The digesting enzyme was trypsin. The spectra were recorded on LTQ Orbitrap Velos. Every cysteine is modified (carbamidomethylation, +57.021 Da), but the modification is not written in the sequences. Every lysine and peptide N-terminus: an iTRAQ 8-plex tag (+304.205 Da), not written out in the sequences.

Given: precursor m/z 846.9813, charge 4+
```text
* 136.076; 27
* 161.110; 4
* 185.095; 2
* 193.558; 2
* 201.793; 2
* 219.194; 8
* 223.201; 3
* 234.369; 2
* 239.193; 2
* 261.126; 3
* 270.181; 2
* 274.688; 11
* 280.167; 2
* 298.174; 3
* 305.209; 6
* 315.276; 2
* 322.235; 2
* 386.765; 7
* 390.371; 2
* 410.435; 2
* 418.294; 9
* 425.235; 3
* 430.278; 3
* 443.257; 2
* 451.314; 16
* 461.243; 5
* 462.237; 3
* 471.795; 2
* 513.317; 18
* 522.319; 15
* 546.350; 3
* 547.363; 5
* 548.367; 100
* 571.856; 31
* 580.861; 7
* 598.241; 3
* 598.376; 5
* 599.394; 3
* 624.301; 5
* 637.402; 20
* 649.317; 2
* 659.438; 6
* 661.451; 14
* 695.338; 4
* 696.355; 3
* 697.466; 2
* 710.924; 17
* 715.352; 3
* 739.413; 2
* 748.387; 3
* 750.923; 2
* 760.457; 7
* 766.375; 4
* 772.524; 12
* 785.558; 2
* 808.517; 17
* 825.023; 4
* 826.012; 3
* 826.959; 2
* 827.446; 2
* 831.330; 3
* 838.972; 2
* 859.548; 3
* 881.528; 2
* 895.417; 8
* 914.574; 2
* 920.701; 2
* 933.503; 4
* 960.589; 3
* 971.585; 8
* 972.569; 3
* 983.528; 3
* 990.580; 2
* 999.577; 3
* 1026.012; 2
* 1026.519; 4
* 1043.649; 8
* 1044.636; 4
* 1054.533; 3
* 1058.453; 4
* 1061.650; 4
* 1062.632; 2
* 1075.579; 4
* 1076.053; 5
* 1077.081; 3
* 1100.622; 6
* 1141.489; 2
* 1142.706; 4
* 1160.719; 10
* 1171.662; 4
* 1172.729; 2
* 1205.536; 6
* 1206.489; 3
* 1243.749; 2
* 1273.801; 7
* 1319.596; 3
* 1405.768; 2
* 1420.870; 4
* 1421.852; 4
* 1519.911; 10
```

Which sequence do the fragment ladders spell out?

A precursor at m/z 846.9813 with charge 4+ means a neutral mass of 3383.896 Da.

y series, read from the C-terminus, beginning at water plus a proton (19.018):
y1 451.314: +432.296 = K(+304.21)
y2 548.367: +97.053 = P
y3 661.451: +113.084 = L/I
y4 808.517: +147.066 = F
y5 971.585: +163.068 = Y
y6 1100.622: +129.037 = E
y7 1171.662: +71.040 = A
y9 1405.768: +234.106 = possibly A + Y, or F + S, or H + P (order not shown)
Mass difference, last y ion to MH+: 1979.14 = a gap that this step does not resolve

b series | from N-terminus | start H+ (1.007):
b1 418.294: +417.287 = L/I with the terminal +304.21
b2 546.350: +128.056 = Q
b3 659.438: +113.088 = L/I
b4 772.524: +113.086 = L/I
b5 859.548: +87.024 = S
b6 960.589: +101.041 = T
b7 1061.650: +101.061 = T
b8 1160.719: +99.069 = V
b9 1273.801: +113.082 = L/I
b11 1519.911: +246.110 = possibly M(+15.99) + V (order not shown)

Between the cleavages of b 1519.911 and y 1405.768, by the precursor mass: 460.23 = a gap that this step does not resolve

Together the steps give LQLLSTTVL[246.110 Da][460.23 Da][234.106 Da]AEYFLPK, with each open stretch written as its mass. L is written for L/I.

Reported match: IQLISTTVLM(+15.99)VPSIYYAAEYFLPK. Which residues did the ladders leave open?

246.110: M(+15.99)V, 246.104 by calculation
460.23: PSIY, 460.232 by calculation
234.106: YA, 234.100 by calculation
Peptide mass: 3383.892 Da (calculated).

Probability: 99%
Interpreted peaks:
136.076	imm. Y
261.126	internal LM(+15.99)
274.688	y2++
280.167	internal PSI-H2O
298.174	internal PSI
305.209	whole tag
418.294	b1
451.314	y1
461.243	internal TVLM(+15.99)
546.350	b2
548.367	y2
624.301	internal PSIYY
659.438	b3
661.451	y3
695.338	internal PSIYYA
772.524	b4
808.517	y4
859.548	b5
933.503	y13++
960.589	b6
971.585	y5
1043.649	b7-H2O
1044.636	b7-NH3
1061.650	b7
1100.622	y6
1142.706	b8-H2O
1160.719	b8
1171.662	y7
1273.801	b9
1405.768	y9
1519.911	b11